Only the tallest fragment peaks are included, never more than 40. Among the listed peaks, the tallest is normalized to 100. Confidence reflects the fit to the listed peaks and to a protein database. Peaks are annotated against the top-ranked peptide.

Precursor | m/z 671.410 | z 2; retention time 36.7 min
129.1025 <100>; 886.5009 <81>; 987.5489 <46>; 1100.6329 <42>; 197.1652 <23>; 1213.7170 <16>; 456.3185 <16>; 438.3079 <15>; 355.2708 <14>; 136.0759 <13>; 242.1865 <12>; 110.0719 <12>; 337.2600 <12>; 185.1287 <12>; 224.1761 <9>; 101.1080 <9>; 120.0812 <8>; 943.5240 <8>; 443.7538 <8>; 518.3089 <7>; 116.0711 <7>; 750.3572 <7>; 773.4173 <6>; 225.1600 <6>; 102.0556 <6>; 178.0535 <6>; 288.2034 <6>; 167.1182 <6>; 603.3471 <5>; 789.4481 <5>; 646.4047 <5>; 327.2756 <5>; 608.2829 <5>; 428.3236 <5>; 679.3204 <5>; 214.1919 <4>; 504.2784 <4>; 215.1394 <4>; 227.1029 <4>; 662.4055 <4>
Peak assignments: 288.2034 y2 | 504.2784 y4 | 603.3471 y5 | 789.4481 y7 | 886.5009 y8 | 443.7538 y8(2+) | 987.5489 y9 | 1100.6329 y10 | 1213.7170 y11 | 242.1865 b2 | 355.2708 b3 | 456.3185 b4 | 224.1761 b2-H2O | 225.1600 b2-NH3 | 337.2600 b3-H2O | 438.3079 b4-H2O | 101.1080 a1 | 214.1919 a2 | 327.2756 a3 | 428.3236 a4 | 662.4055 p-H2O(2+) | 215.1394 int. IT | 102.0556 imm E
Suggested sequence: KLITPSVVSERL
Chance of being right: 0.99
Elemental formula: C60H108N16O18; Calculated mass: 1340.8028 Da; Cleavages seen: 8 of 11; Observed mass: 1340.805 Da

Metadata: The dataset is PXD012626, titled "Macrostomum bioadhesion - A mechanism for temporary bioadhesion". The sample under study is from Macrostomum lignano. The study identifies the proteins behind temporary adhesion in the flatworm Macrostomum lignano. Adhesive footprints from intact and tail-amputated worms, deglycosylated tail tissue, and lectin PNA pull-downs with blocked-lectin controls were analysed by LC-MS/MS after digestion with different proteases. Sample conditions: strain: DV1; material: tail tissue; extract: deglycosylated. For digestion, Lys-N was used. Instrument = Q Exactive; fragmentation = HCD.